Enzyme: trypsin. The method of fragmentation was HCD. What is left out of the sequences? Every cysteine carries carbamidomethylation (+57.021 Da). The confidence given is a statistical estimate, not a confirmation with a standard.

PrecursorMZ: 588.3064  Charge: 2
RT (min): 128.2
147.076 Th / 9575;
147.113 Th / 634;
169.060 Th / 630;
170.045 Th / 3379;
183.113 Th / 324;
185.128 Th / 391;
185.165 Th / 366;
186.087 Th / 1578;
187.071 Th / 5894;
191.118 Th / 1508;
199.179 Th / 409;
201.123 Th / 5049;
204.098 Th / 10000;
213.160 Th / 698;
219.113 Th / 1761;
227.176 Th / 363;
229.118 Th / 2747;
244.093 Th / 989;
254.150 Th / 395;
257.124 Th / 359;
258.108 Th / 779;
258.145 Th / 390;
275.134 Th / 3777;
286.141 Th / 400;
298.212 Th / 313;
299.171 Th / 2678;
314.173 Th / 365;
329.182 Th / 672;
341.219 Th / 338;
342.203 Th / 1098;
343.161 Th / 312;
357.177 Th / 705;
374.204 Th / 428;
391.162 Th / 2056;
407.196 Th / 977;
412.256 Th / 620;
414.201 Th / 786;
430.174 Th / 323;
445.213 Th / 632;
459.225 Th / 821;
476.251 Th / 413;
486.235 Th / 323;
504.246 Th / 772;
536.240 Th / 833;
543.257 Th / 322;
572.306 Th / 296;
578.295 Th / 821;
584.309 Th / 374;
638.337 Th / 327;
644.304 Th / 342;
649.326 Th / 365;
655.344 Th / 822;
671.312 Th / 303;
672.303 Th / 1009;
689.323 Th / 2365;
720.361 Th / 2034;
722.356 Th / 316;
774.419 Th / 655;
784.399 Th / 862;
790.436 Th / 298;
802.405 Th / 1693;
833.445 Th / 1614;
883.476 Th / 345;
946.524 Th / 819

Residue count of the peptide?
It contains 12 residues.

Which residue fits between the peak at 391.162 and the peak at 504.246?
The spacing comes out at 113.084. That corresponds to leucine or isoleucine (L/I), residue mass 113.084.

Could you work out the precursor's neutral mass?
M = (m/z − 1.00728) × 2 = 1174.598 Da.

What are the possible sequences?
FAGDLGQLVAGQ (confidence 0.99)

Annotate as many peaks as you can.
147.076 is y(1)+ | 204.098 is y(2)+ | 275.134 is y(3)+ | 374.204 is y(4)+ | 219.113 is b(2)+ | 391.162 is b(4)+ | 504.246 is b(5)+ | 689.323 is b(7)+ | 802.405 is b(8)+ | 186.087 is y(2)-H2O+ | 187.071 is y(2)-NH3+ | 257.124 is y(3)-H2O+ | 258.108 is y(3)-NH3+ | 357.177 is y(4)-NH3+ | 655.344 is y(7)-NH3+ | 486.235 is b(5)-H2O+ | 543.257 is b(6)-H2O+ | 671.312 is b(7)-H2O+ | 672.303 is b(7)-NH3+ | 784.399 is b(8)-H2O+ | 191.118 is a(2)+ | 476.251 is a(5)+ | 185.165 is LV-CO internal | 201.123 is DL-CO internal | 213.160 is LV internal | 229.118 is DL internal | 244.093 is AGD internal | 286.141 is GDL internal | 299.171 is LGQ internal | 341.219 is QLV internal | 343.161 is GDLG internal | 412.256 is LGQL internal | 414.201 is DLGQ internal

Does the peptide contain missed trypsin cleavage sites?
The peptide contains none.

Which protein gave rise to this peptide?
Long-chain fatty acid transport protein (fadL, Q8XCN6, Escherichia coli), residues 183 to 194.

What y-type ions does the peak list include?
y1, y2, y3 and y4.